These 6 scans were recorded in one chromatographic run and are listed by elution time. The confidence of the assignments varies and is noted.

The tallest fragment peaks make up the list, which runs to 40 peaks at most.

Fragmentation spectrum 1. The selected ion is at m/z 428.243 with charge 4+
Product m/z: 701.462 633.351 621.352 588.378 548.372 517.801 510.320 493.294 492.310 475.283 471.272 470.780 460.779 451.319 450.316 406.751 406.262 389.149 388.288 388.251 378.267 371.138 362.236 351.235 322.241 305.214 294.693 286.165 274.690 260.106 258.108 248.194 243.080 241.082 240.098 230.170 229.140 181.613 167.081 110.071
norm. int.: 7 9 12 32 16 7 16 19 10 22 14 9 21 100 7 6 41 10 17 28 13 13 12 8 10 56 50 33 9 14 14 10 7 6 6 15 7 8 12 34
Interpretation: (+304.21)-TSQMQELHK(+304.21) (prob. 99%)
Interpreted peaks: 451.32 is y1, 305.21 is intact tag, 294.69 is y2^2, 406.26 is b1, 110.07 is immonium H, 588.38 is y2, 475.28 is b2-18, 493.29 is b2, 260.11 is internal QM, 471.27 is y5-17^2, 258.11 is internal QE, 378.27 is a1, 371.14 is internal MQE-18, 621.35 is b3, 389.15 is internal MQE, 470.78 is y5-18^2, 351.24 is y3^2, 701.46 is y3, 240.10 is internal QE-18, 406.75 is y4-18^2

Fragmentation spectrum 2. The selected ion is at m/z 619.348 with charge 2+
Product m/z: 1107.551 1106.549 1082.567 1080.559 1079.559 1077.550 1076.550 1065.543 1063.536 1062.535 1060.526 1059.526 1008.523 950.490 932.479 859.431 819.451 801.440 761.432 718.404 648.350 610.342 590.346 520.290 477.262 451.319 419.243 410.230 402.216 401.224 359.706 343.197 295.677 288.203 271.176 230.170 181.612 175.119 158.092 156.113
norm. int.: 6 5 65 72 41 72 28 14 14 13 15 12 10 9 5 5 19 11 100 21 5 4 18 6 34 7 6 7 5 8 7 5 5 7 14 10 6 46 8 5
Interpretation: (+304.21)-GDLQTMLR (prob. 99%)
Interpreted peaks: 761.43 is y6, 175.12 is y1, 477.26 is b2, 718.40 is b4, 819.45 is b5, 590.35 is b3, 271.18 is y2-17, 801.44 is b5-18, 950.49 is b6, 158.09 is y1-17, 288.20 is y2, 520.29 is y4, 419.24 is y3, 402.22 is y3-17, 932.48 is b6-18, 648.35 is y5, 343.20 is internal LQT, 859.43 is y7-17, 610.34 is precursor-18^2

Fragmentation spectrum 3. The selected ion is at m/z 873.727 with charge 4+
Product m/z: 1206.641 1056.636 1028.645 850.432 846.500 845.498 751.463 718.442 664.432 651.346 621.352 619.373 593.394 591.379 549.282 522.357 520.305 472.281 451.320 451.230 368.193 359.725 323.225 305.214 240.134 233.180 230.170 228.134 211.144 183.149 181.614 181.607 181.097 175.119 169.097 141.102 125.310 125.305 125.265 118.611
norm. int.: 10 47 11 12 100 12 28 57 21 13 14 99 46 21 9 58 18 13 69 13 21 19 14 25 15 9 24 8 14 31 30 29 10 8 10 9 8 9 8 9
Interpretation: (+304.21)-GTGVVQPLPAAQTVTVSQGSQTEAESAAAK(+304.21) (prob. 90%)
Interpreted peaks: 846.50 is b6, 619.37 is b4, 451.32 is y1, 522.36 is y2, 718.44 is b5, 1056.64 is b8, 593.39 is y3, 183.15 is internal PL-28, 751.46 is y5, 305.21 is intact tag, 368.19 is internal PAAQ, 664.43 is y4, 591.38 is a4, 520.31 is b3, 240.13 is internal PAA, 211.14 is internal PL, 1028.65 is a8, 169.10 is internal PA, 141.10 is internal PA-28, 228.13 is internal VQ

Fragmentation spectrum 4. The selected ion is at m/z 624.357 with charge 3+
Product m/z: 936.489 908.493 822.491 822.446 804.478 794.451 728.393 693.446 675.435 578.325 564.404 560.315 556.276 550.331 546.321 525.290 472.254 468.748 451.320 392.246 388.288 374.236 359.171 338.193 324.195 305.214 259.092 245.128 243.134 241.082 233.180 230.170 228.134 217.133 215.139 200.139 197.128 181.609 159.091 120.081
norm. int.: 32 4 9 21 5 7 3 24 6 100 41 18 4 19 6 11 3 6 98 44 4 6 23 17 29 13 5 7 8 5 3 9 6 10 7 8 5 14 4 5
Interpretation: (+304.21)-SWPFNLEEIK(+304.21) (prob. 99%)
Interpreted peaks: 578.33 is b2, 451.32 is y1, 392.25 is b1, 564.40 is y2, 936.49 is b5, 693.45 is y3, 359.17 is internal PFN, 822.45 is b4, 550.33 is a2, 560.32 is b2-18, 305.21 is intact tag, 217.13 is internal PF-28, 822.49 is y4, 200.14 is internal NL-28, 243.13 is internal LE, 794.45 is a4, 215.14 is internal LE-28, 245.13 is internal PF, 675.44 is y3-18, 228.13 is internal NL, 259.09 is internal EE, 804.48 is y4-18, 120.08 is immonium F, 241.08 is internal EE-18, 159.09 is immonium W, 908.49 is a5, 472.25 is internal PFNL

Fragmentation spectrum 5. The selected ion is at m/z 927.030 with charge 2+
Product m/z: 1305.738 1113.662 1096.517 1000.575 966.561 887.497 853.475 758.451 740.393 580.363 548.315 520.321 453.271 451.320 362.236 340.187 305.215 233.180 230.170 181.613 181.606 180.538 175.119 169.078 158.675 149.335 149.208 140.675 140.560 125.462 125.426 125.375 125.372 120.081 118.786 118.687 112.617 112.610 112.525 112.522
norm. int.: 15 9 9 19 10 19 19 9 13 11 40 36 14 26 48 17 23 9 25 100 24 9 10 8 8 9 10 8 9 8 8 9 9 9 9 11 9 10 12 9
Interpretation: (+304.21)-GWPLELLC(+57.02)EK(+304.21) (prob. 65%); else (+304.21)-GWPLELIC(+57.02)EK(+304.21) (prob. 35%)
Leucine and isoleucine cannot be told apart here.
Interpreted peaks, taking the likeliest candidate: 362.24 is b1, 548.32 is b2, 520.32 is a2, 451.32 is y1, 305.22 is intact tag, 853.48 is y4, 887.50 is b5, 1000.58 is b6, 340.19 is internal PLE, 1305.74 is y8, 453.27 is internal PLEL, 740.39 is y3, 580.36 is y2, 966.56 is y5, 758.45 is b4, 1113.66 is b7

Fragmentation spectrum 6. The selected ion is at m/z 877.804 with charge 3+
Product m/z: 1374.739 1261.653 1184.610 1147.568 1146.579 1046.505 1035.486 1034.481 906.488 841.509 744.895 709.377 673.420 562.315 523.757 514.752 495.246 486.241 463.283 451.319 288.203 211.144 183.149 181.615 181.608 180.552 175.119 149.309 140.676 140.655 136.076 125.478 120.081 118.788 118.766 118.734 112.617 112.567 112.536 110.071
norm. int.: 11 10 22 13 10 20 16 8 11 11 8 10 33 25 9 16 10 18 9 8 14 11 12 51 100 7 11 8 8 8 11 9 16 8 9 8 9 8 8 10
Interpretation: (+304.21)-QEPDNTGVLLLLSSIHFQC(+57.02)R (prob. 90%)
Interpreted peaks: 562.32 is b2, 1046.51 is b7, 120.08 is immonium F, 1147.57 is y9, 175.12 is y1, 110.07 is immonium H, 1034.48 is y8

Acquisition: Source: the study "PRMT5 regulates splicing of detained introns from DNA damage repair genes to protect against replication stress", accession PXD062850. Derived from Homo sapiens. Cleavage enzyme: trypsin. MS/MS on Orbitrap Eclipse, fragmentation by HCD.